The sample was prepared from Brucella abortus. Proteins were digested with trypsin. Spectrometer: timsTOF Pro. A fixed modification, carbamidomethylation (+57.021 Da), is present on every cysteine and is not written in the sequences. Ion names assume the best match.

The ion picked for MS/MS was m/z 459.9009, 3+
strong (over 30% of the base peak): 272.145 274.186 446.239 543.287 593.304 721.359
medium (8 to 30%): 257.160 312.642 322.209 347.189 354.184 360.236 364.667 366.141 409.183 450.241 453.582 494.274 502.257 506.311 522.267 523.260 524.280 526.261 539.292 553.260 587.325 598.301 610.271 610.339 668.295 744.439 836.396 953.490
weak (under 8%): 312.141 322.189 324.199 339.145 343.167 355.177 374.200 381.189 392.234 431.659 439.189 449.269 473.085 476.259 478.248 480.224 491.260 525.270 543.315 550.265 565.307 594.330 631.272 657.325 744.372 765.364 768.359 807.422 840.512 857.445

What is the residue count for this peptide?
13 amino acid residues.

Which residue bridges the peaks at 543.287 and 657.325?
Gap 114.038: asparagine (N), residue mass 114.043.

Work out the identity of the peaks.
y2 +VR = 274.186; y4 +GD = 446.239; y5 +P = 543.287; y5 2+ = 272.145; y6 +N = 657.325; b4 = 409.183; b5 +L = 522.267; b6 +A = 593.304; b7 +Q = 721.359; y2-NH3 = 257.160; y5-H2O = 525.270; y5-NH3 = 526.261; y7-NH3 = 768.359; y9-H2O 2+ = 476.259; a4 = 381.189; a5 = 494.274; a6 = 565.307; int AHL = 322.189

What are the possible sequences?
AEAHLAQNPGDVR
P(correct): 99%

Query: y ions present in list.
y2, y4, y5 and y6.

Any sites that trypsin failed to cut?
No missed cleavages.